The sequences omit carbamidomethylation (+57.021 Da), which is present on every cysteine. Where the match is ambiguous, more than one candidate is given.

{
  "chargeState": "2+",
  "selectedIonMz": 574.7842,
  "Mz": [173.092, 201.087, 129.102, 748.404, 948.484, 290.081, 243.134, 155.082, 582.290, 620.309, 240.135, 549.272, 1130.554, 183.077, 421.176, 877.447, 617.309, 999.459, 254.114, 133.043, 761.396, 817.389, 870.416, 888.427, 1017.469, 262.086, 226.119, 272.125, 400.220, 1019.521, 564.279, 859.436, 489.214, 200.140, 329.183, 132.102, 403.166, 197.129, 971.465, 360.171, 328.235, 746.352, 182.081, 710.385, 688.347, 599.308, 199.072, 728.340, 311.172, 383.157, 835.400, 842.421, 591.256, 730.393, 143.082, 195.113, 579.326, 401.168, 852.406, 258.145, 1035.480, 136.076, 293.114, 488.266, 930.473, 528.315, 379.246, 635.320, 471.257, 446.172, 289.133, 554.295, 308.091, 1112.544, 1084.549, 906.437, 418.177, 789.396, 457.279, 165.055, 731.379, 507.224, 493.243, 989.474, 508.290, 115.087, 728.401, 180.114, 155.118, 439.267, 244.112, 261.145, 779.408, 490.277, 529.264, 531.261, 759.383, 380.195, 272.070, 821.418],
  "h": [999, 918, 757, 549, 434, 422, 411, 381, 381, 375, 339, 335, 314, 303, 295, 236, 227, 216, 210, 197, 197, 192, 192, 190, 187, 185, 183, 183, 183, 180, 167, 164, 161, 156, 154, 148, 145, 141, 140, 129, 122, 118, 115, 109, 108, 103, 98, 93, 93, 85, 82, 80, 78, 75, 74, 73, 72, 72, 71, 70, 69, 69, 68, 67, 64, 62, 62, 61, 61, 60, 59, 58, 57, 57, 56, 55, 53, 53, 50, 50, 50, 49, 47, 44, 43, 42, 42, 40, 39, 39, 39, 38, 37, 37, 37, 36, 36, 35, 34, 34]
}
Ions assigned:
* 115.087 = int AA-CO
* 132.102 = y1
* 133.043 = immonium C(cam)
* 143.082 = int AA
* 173.092 = a2
* 183.077 = b2-H2O
* 200.140 = int KA
* 201.087 = b2
* 240.135 = int EK-H2O
* 243.134 = y2-H2O
* 254.114 = b3-H2O
* 258.145 = int EK
* 261.145 = y2
* 262.086 = int CE-CO
* 272.070 = int CE-H2O
* 272.125 = b3
* 289.133 = int KC
* 290.081 = int CE
* 311.172 = int AEK-H2O
* 328.235 = int KAK
* 329.183 = int AEK
* 360.171 = int AKC
* 383.157 = b4-H2O
* 400.220 = int AAEK
* 401.168 = b4
* 403.166 = y3-H2O
* 418.177 = int KCE
* 421.176 = y3
* 457.279 = int EKAK
* 488.266 = int KAKC
* 489.214 = int AKCE
* 529.264 = b5
* 531.261 = y4-H2O
* 549.272 = y4
* 582.290 = b6-H2O
* 620.309 = y5
* 710.385 = b7-H2O
* 728.401 = b7
* 730.393 = y6-H2O
* 731.379 = y6-NH3
* 748.404 = y6
* 859.436 = y7-H2O
* 870.416 = b8-H2O
* 877.447 = y7
* 888.427 = b8
* 930.473 = y8-H2O
* 948.484 = y8
* 989.474 = a9
* 999.459 = b9-H2O
* 1017.469 = b9
* 1019.521 = y9
Candidates:
* EAAEKAKCEL | 99%
Formula: C47H81N13O18S | Calculated mass: 1147.5543 Da | Precursor mass error: -0.4 ppm | Matched intensity: 67% | Bond coverage: 9 of 9 | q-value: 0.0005 | Protein: Heat shock protein hsp-6 (hsp-6, P11141) | Species: Caenorhabditis elegans | Neutral mass: 1147.554 Da | Peptide ends: one end was not made by the enzyme | Order taken from the database: none

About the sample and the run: Sample organism: Caenorhabditis elegans. The sample: strain: syp-4::ha(ie29); gfp::cosa-1(meIs8); genotype: HA-tagged SYP-4, GFP-tagged COSA-1; material: meiotic nuclei from germline; time: young adult (48 hours after L1); medium: peptone-enriched nematode growth medium with E. coli OP50; treatment: bait: anti-HA antibody (SYP-4::HA); extract: anti-HA immunoprecipitation, in-gel digestion. The digesting enzyme was chymotrypsin.